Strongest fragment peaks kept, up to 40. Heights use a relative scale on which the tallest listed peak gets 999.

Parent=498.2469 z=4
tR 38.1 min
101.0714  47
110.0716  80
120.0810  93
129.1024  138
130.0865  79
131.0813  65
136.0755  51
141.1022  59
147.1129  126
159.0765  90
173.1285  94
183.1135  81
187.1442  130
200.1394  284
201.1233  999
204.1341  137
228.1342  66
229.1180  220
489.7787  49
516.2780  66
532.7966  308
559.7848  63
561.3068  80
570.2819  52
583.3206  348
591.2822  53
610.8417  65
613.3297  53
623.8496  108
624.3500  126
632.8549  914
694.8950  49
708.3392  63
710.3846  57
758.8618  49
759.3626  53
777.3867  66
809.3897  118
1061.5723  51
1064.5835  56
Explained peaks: 147.1129 = y1 +K; 570.2819 = y9++; 708.3392 = y11++ +FE; 758.8618 = y12++ +T; 809.3897 = y13++ +T; 159.0765 = b2 +TG; 129.1024 = y1-H2O; 130.0865 = y1-NH3; 777.3867 = y13-CH4SO++; 131.0813 = a2; 110.0716 = H immonium; 120.0810 = F immonium; 759.3626 = y12++ iso1
Leading candidate: TGTITTFEHAHNM[Oxidation]RVMK (possible, 55%); else TGTITTFEHAHNMRVM[Oxidation]K (unlikely, 35%)
The fragments leave the site open.
Protein match: Elongation factor 2 (Eef2, P58252) | Residues: 482-498 | Organism: Mus musculus | Measured neutral mass: 1988.958 Da

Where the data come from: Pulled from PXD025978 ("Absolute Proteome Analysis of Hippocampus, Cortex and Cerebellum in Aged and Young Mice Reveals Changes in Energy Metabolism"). The biological source of the sample is Mus musculus. Conditions of this sample: strain: C57BL/10J; extract: SDS lysate, MED FASP LysC and trypsin digest. The proteins were cleaved with trypsin. Instrument: Q Exactive HF, HCD.